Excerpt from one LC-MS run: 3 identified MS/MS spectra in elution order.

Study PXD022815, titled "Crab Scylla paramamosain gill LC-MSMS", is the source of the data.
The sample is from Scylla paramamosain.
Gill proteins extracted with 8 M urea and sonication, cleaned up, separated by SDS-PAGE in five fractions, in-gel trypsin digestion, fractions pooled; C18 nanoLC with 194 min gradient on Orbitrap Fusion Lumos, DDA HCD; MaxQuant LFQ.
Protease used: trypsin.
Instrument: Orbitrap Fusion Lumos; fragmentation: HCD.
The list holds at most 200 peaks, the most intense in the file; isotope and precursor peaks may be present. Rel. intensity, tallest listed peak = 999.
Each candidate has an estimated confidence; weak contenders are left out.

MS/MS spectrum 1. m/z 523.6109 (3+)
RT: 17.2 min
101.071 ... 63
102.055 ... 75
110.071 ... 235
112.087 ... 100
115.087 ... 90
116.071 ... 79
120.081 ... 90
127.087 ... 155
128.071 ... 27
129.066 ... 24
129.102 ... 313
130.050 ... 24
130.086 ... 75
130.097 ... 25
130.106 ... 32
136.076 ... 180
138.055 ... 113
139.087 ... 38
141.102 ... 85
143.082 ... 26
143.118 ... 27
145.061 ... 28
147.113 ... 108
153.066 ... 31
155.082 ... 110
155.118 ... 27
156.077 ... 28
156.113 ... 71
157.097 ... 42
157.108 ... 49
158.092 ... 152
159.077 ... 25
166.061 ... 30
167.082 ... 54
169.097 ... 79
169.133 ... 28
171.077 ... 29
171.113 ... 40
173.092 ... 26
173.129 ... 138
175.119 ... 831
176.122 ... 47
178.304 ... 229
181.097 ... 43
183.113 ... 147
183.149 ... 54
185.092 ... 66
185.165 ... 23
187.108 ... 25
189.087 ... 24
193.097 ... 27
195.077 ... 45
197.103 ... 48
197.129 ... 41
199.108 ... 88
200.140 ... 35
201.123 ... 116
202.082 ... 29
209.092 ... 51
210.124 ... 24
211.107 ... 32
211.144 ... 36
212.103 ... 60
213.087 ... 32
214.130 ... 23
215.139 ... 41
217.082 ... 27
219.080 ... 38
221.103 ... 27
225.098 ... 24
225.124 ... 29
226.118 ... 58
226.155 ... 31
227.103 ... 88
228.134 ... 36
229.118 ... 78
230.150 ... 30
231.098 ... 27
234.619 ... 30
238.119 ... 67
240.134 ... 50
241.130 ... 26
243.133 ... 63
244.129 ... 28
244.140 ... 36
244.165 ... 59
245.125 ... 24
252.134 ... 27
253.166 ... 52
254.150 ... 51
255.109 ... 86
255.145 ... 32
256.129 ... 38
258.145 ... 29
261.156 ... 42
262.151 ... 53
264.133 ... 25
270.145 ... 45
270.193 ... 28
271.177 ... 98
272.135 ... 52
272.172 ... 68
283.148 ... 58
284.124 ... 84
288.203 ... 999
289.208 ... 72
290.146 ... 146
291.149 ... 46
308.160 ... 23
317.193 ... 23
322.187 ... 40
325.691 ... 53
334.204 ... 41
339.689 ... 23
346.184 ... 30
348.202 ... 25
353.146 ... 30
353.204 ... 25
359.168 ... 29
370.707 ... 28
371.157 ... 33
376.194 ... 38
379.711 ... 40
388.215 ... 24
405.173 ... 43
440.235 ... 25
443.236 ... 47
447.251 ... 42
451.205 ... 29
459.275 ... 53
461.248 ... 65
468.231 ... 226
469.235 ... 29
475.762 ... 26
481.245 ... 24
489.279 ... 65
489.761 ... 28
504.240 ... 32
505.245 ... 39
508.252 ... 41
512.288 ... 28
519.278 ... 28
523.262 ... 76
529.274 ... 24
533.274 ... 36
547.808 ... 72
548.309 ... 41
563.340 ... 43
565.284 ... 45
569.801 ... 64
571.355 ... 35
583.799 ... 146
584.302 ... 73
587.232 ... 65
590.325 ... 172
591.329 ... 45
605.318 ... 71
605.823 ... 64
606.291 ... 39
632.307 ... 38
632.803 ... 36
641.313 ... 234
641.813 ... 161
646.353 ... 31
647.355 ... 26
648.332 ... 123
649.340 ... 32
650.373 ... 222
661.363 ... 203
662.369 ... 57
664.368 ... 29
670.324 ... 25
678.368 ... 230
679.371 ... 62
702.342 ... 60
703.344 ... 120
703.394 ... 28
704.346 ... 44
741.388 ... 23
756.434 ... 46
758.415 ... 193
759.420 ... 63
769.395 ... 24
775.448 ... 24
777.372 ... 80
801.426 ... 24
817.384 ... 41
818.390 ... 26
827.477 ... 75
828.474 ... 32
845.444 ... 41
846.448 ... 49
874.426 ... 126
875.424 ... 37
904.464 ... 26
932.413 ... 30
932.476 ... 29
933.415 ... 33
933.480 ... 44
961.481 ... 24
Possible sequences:
#1 DRGRPLPEGSTDIR, probability 99%
Fragment annotation: 288.20: y2, 175.12: y1, 641.31: b12 2+, 678.37: b6-NH3, 468.23: b4-NH3, 641.81: b12 2+ iso1, 158.09: y1-NH3, 583.80: b11 2+, 874.43: y8, 648.33: y6, 112.09: R-NH3 immonium, 271.18: y2-NH3, 255.11: b2-NH3, 284.12: int(PEG), 777.37: y7, 102.06: E immonium, 584.30: b11 2+ iso1, 289.21: y2 iso1, 587.23: int(PEGSTD), 461.25: b8 2+, 243.13: b4 2+, 679.37: b6-NH3 iso1, 283.15: b5-NH3 2+, 272.14: b2, 157.11: y1-H2O, 176.12: y1 iso1, 565.28: b5-NH3, 632.31: b12-H2O 2+, 875.42: y8 iso1, 244.14: a2, 533.27: b10 2+, 371.16: int(PEGS), 649.34: y6 iso1, 234.62: b4-NH3 2+, 469.24: b4-NH3 iso1, 156.08: b3-H2O 2+, 270.19: y2-H2O, 244.13: y4-NH3 2+, 489.76: b9 2+, 904.46: b8-NH3, 348.20: b6 2+, 481.25: b9-NH3 2+, 961.48: b9-NH3, 388.22: b7-NH3 2+, 339.69: b6-NH3 2+

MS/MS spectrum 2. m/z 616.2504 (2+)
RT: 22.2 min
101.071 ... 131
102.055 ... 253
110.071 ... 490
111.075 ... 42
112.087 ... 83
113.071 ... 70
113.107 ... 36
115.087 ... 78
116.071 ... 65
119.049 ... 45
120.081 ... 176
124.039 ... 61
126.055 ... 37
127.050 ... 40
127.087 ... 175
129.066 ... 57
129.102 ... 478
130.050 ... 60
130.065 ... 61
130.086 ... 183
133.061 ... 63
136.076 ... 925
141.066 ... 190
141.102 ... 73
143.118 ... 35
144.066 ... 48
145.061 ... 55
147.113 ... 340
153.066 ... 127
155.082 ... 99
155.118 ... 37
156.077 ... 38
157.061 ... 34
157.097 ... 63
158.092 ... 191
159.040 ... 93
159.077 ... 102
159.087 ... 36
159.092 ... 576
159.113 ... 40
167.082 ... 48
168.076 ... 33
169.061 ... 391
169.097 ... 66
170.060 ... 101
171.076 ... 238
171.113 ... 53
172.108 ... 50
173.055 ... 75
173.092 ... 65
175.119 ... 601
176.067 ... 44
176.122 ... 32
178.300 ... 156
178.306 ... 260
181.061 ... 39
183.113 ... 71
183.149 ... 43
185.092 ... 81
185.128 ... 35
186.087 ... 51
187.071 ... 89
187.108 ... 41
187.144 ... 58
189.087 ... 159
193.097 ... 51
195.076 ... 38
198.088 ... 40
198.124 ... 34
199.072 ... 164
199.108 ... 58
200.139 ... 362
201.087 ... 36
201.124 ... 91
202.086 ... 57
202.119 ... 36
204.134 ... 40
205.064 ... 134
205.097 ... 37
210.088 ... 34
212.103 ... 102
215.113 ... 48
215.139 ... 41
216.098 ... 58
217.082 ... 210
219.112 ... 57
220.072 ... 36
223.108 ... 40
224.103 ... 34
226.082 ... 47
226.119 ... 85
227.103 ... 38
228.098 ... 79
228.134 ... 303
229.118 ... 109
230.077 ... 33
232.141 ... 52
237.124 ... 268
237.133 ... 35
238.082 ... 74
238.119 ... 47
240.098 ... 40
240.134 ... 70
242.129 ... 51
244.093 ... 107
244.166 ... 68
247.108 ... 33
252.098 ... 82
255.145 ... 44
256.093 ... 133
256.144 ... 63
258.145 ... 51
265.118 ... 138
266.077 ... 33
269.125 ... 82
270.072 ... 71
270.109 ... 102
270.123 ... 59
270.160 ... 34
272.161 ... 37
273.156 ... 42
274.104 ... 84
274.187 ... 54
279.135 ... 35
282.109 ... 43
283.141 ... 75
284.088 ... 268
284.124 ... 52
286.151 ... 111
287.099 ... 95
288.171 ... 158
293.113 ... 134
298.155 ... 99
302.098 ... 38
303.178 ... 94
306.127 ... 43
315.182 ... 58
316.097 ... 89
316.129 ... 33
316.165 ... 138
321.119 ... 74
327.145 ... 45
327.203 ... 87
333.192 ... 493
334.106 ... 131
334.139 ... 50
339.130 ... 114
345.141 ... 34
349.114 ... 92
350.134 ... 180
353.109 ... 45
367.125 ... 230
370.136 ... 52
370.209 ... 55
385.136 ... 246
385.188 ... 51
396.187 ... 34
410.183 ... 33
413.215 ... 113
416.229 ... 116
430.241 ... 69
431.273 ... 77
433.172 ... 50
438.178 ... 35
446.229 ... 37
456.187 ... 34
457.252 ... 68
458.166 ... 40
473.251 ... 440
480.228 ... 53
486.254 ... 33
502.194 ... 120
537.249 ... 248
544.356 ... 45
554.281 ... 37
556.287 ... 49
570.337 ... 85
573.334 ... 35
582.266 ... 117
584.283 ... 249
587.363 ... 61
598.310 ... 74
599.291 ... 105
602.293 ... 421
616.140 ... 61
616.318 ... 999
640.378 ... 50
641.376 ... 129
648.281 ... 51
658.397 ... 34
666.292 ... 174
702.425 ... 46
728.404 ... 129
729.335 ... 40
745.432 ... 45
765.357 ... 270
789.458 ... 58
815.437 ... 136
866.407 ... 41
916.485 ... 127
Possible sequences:
#1 EGDTYEGM[Oxidation]WK, probability 99%
Fragment annotation: 136.08: Y immonium, 159.09: W immonium, 333.19: y2, 129.10: y1-H2O, 473.25: y4-CH4SO, 602.29: y5-CH4SO, 169.06: b2-H2O, 147.11: y1, 765.36: y6-CH4SO, 284.09: b3-H2O, 102.06: a1, 537.25: y4, 385.14: b4-H2O, 130.09: y1-NH3, 350.13: int(YEG), 666.29: y5, 316.17: y2-NH3, 334.11: int(EGM[Oxidation]), 416.23: y3-CH4SO, 159.08: a2, 187.07: b2, 316.10: int(EGM[Oxidation]-H2O), 274.10: a3, 315.18: y2-H2O, 480.23: y3, 648.28: y5-H2O, 866.41: y7-CH4SO, 302.10: b3

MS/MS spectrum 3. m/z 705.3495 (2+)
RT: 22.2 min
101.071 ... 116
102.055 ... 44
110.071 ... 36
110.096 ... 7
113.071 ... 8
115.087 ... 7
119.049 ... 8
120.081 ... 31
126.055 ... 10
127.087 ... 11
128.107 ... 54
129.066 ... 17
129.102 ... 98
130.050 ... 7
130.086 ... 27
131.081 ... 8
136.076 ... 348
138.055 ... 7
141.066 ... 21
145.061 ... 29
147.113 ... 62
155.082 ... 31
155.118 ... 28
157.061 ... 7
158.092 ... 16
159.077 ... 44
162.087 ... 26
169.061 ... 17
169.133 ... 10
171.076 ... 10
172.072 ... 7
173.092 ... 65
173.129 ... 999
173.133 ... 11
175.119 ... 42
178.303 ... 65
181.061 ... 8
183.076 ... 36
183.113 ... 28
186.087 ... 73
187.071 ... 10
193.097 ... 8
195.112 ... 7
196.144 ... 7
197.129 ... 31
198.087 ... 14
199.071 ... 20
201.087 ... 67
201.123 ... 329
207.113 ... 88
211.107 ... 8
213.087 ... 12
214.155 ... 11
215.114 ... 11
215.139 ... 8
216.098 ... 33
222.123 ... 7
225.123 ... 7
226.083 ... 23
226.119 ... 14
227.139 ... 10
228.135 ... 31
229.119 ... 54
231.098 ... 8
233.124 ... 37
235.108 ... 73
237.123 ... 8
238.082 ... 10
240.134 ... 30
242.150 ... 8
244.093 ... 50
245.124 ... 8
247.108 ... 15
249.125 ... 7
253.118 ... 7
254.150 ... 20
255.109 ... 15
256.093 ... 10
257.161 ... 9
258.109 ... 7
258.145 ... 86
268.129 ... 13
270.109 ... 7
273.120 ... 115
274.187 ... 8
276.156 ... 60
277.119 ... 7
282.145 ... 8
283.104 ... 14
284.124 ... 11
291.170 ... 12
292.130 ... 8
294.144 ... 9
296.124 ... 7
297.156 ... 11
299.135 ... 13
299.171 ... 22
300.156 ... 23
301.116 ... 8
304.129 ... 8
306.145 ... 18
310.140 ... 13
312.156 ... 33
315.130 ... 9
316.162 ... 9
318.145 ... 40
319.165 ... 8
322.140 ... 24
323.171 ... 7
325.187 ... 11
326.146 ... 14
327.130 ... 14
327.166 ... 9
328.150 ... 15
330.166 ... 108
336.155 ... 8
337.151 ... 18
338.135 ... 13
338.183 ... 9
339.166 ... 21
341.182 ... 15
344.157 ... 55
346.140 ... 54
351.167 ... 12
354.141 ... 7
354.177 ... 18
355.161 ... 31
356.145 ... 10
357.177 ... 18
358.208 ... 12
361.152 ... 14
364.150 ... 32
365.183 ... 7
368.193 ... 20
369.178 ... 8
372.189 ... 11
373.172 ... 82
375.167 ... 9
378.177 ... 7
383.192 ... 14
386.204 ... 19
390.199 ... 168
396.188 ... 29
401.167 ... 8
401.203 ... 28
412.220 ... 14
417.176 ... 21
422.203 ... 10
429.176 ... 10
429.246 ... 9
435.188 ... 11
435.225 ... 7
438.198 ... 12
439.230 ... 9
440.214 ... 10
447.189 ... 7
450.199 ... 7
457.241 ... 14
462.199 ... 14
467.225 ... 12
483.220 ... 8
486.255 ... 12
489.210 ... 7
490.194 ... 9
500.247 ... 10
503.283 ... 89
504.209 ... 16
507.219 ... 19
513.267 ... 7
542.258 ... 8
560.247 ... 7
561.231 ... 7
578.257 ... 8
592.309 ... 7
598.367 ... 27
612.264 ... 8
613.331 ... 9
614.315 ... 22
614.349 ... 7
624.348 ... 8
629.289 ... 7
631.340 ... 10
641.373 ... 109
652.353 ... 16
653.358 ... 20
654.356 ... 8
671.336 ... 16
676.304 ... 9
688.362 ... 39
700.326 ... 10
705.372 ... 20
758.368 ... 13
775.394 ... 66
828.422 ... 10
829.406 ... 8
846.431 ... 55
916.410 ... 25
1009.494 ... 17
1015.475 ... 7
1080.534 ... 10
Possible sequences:
#1 TVEAYASGQINEK, probability 99%
Fragment annotation: 173.13: a2, 136.08: Y immonium, 201.12: b2, 390.20: y3, 101.07: Q immonium, 273.12: int(SGQ), 330.17: b3, 129.10: y1-H2O, 503.28: y4, 207.11: int(AY-CO), 258.15: y2-H2O, 373.17: y3-NH3, 186.09: int(GQ), 235.11: int(AY), 201.09: int(EA), 775.39: y7, 173.09: int(EA-CO), 147.11: y1, 276.16: y2, 846.43: y8, 344.16: int(ASGQ), 229.12: int(VE), 346.14: int(EAY-H2O), 244.09: int(NE), 102.06: E immonium, 159.08: int(AS), 688.36: y6, 183.08: int(EA-H2O), 312.16: b3-H2O, 216.10: int(ASG), 364.15: int(EAY), 228.14: int(IN), 145.06: int(SG), 183.11: b2-H2O, 401.20: b4, 130.09: y1-NH3, 322.14: int(YAS), 226.08: int(NE-H2O), 300.16: int(VEA), 614.32: y5-NH3, 299.17: int(GQI), 339.17: int(INE-H2O), 141.07: int(AS-H2O), 386.20: int(SGQI), 357.18: int(INE), 306.15: int(AYA), 1009.49: y9, 671.34: y6-NH3, 158.09: int(GQ-CO), 255.11: int(SGQ-H2O), 383.19: b4-H2O, 198.09: int(ASG-H2O), 758.37: y7-NH3, 486.26: y4-NH3, 214.16: int(QI-CO), 372.19: y3-H2O, 435.19: int(EAYA), 1080.53: y10, 631.34: y5, 828.42: y8-H2O, 613.33: y5-H2O, 282.15: int(VEA-H2O), 131.08: int(AS-CO), 242.15: int(QI), 304.13: int(YAS-H2O), 211.11: int(VE-H2O), 829.41: y8-NH3